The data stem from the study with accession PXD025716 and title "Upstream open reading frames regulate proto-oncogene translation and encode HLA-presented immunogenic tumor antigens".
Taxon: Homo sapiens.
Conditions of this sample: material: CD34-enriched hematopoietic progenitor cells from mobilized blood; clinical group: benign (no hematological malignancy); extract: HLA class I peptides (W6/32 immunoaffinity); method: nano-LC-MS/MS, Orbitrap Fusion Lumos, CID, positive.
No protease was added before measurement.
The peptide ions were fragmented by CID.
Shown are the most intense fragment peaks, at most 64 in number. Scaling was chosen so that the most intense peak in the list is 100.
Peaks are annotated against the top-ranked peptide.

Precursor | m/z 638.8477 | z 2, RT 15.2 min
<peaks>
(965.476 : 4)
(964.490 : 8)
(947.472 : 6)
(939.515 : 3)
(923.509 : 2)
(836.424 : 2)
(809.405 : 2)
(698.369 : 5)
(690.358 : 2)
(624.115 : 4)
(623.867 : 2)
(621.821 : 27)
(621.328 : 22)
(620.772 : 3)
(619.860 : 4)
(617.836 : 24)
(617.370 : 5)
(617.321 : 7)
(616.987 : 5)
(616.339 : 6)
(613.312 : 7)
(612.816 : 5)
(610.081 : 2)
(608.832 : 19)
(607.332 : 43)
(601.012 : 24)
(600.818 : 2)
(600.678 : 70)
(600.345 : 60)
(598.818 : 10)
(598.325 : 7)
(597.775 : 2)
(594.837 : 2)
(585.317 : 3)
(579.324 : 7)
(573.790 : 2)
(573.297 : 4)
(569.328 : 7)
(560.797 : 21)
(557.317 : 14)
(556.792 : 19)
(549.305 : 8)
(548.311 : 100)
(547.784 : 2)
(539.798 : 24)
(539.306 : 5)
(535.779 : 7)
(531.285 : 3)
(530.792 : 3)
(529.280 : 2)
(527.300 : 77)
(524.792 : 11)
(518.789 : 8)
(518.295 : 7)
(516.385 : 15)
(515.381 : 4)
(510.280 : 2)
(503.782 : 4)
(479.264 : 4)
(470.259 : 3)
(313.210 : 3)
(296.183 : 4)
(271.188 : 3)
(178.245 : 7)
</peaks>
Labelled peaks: 579.324 (y4), 836.424 (y6), 964.490 (y7), 560.797 (y8^2), 313.210 (b2), 569.328 (b4), 698.369 (b5), 939.515 (b7), 470.259 (b7^2), 548.311 (b8^2), 690.358 (y5-18), 296.183 (b2-17), 809.405 (b6-17), 539.306 (b8-18^2), 539.798 (b8-17^2)
Assignment: RRQQEQLRY
ID confidence: 99%
Not ruled out: nothing close
Modifications: none
Chemical formula: C53H89N21O16
Share of listed intensity explained: 25%
Cleavages seen: 7 of 8
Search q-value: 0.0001
Taxon: Homo sapiens
Order not fixed by the main ion series: Q6-L7